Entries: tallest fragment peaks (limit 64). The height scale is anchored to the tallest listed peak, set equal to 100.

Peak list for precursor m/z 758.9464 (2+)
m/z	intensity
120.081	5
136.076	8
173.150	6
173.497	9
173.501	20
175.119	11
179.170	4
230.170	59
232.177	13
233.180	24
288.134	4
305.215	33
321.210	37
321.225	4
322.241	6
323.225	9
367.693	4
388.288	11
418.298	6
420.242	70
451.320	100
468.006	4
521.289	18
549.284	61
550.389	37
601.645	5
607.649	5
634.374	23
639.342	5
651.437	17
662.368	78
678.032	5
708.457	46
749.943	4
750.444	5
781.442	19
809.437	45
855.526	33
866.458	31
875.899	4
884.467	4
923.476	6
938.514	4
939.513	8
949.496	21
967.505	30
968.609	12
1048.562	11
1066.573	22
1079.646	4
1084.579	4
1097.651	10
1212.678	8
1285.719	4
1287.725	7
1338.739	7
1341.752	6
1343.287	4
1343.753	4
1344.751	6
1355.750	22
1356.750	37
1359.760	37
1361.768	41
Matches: {"[TMTpro]-DELFGTVK[TMTpro]": 0.99}
Modified residues: a TMTpro tag on the N-terminus and a TMTpro tag on K8
Calculated monoisotopic mass: 1515.8794 Da
Precursor mass error: -0.8 ppm
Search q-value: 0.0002
Neutral mass: 1515.878 Da
Marked peaks:
- y1+, 451.320
- y2+, 550.389
- y3+, 651.437
- y4+, 708.457
- y5+, 855.526
- y6+, 968.609
- y7+, 1097.651
- b1+, 420.242
- b2+, 549.284
- b3+, 662.368
- b4+, 809.437
- b5+, 866.458
- b6+, 967.505
- b7+, 1066.573
- y7-H2O+, 1079.646
- b6-H2O+, 949.496
- b7-H2O+, 1048.562
- a2+, 521.289
- a3+, 634.374
- a4+, 781.442
- a6+, 939.513
- parent-H2O++, 749.943
- Imm-F, 120.081
- tag ion, 305.215
- parent-H2O++ iso1, 750.444

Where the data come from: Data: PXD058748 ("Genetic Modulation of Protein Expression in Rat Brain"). organism=Rattus norvegicus. The sample: material: whole brain. Digest: trypsin. Recorded with HCD fragmentation (instrument: Orbitrap Fusion).